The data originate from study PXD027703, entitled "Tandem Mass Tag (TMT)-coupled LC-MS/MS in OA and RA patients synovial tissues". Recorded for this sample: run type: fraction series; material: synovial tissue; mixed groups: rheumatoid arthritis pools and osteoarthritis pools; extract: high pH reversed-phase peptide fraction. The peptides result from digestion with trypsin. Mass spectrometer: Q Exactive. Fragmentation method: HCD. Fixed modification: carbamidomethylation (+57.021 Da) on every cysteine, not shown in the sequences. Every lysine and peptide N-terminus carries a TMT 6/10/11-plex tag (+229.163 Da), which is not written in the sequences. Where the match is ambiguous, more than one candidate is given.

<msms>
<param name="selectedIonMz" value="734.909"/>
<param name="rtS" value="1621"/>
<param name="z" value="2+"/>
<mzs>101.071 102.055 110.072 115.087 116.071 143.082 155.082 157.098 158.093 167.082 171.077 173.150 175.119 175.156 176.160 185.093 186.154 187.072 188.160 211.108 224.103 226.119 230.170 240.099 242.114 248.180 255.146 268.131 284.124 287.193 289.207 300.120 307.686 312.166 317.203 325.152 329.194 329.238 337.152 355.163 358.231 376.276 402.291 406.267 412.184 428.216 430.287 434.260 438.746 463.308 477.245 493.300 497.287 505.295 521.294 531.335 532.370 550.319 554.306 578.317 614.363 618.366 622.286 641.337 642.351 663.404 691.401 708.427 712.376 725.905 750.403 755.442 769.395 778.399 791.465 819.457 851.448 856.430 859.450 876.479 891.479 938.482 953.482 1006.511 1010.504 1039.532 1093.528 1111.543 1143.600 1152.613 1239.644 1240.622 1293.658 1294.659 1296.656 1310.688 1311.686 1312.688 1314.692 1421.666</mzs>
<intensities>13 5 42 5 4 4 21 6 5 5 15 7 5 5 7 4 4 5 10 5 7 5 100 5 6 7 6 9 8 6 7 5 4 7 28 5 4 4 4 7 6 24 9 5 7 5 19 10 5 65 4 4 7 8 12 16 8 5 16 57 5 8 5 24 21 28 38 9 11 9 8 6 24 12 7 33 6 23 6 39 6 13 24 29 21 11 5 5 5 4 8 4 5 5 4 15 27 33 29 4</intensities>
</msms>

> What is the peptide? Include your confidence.
1) SLTSCLDSK [99%]

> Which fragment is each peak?
intact tag (230.170), y2 (463.308), b7 (1006.511), b1 (317.203), y1 (376.276), b2 (430.287), b3 (531.335), y6 (938.482), b5 (778.399), y7 (1039.532), a2 (402.291), precursor-18^2 (725.905), a5 (750.403), b4 (618.366), a1 (289.207), y5 (851.448), b6 (891.479), y8 (1152.613)

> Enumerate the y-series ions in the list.
y1, y2, y5, y6, y7 and y8.

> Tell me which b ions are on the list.
b1, b2, b3, b4, b5, b6 and b7.